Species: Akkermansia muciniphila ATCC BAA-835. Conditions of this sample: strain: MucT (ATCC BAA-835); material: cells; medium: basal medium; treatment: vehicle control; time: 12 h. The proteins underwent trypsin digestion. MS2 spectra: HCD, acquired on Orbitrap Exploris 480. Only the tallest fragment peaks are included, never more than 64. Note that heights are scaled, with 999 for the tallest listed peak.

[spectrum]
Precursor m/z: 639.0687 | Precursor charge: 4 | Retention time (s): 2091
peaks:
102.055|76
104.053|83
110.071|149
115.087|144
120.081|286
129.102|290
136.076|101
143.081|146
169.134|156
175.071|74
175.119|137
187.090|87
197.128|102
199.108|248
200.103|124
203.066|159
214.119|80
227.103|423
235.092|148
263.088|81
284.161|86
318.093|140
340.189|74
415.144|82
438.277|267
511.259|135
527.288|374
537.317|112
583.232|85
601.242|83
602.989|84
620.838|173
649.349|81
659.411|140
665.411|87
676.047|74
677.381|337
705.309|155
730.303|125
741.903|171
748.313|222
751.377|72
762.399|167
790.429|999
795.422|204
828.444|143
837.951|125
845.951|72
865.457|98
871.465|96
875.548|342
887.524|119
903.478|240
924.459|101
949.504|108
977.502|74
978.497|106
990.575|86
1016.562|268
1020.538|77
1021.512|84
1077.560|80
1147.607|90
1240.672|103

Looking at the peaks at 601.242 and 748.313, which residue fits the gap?
The gap equals 147.071 and corresponds to phenylalanine (F), which has a residue mass of 147.068.

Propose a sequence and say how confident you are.
SDDPVSFPEPELSYDPLKFSKR, 0.99

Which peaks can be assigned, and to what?
| m/z | ion |
|---|---|
| 175.119 | y1 |
| 537.317 | y4 |
| 665.411 | y5 |
| 875.548 | y7 |
| 438.277 | y7 2+ |
| 990.575 | y8 |
| 1240.672 | y10 |
| 620.838 | y10 2+ |
| 677.381 | y11 2+ |
| 741.903 | y12 2+ |
| 790.429 | y13 2+ |
| 527.288 | y13 3+ |
| 903.478 | y15 2+ |
| 203.066 | b2 |
| 318.093 | b3 |
| 415.144 | b4 |
| 601.242 | b6 |
| 748.313 | b7 |
| 845.951 | y14-H2O 2+ |
| 583.232 | b6-H2O |
| 730.303 | b7-H2O |
| 175.071 | a2 |
| 169.134 | PV-CO internal |
| 197.128 | PV internal |
| 199.108 | PE-CO internal |
| 227.103 | PE internal |
| 284.161 | PVS internal |
| 340.189 | PEL internal |
| 705.309 | PELSYD internal |
| 102.055 | imm. E |
| 120.081 | imm. F |
| 136.076 | imm. Y |